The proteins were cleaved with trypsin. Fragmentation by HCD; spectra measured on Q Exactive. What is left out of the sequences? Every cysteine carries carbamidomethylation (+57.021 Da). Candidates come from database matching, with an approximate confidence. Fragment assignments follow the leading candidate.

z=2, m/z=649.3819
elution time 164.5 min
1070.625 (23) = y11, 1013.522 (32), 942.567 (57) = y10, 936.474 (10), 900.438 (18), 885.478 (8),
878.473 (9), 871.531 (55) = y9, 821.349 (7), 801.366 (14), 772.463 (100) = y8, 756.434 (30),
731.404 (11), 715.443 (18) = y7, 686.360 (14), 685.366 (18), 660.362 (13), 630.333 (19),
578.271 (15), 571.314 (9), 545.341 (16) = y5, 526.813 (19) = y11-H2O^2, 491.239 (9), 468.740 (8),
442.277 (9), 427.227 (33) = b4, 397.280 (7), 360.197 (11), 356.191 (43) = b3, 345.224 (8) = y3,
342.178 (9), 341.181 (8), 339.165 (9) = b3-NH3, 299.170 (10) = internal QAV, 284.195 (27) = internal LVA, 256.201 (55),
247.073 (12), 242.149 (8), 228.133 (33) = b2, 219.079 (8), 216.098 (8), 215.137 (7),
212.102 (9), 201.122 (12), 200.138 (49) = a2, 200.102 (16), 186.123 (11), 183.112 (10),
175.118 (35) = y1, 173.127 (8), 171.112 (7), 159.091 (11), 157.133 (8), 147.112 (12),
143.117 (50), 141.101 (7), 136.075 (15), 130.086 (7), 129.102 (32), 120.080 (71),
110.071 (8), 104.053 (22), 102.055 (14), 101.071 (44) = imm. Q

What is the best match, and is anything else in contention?
NLQAVGGLSLVAR 0.99